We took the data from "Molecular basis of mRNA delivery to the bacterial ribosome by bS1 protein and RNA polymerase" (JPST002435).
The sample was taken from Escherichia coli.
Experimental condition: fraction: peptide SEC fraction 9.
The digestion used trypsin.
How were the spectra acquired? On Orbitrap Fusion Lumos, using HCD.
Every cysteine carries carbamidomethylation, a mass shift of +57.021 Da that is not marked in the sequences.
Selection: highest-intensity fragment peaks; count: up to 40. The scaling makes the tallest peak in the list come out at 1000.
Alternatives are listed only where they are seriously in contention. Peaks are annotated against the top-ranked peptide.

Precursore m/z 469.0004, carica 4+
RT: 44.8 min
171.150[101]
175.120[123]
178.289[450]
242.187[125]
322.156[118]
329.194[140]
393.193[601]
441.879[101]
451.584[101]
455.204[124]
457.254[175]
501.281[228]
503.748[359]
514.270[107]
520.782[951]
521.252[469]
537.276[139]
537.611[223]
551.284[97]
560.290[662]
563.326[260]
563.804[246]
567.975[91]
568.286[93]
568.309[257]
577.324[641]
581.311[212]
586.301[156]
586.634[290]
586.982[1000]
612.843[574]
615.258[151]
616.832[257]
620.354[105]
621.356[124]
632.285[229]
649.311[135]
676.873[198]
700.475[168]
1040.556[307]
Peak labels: 175.120 -> y1; 322.156 -> y2; 393.193 -> y3; 521.252 -> y4; 649.311 -> y5; 1040.556 -> b9; 520.782 -> b9²⁺; 577.324 -> b10²⁺; 612.843 -> b11²⁺; 676.873 -> b12²⁺; 451.584 -> b12³⁺; 329.194 -> y3-CH4SO; 457.254 -> y4-CH4SO; 632.285 -> y5-NH3; 171.150 -> a2
First choice: VVEHPHILDIAQQAM[+15.9949]R [fairly high, 90%]
Formula: C81H133N25O24S; Calculated mass: 1871.9676 Da; Share of listed intensity explained: 45%; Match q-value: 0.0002; Taxon: Escherichia coli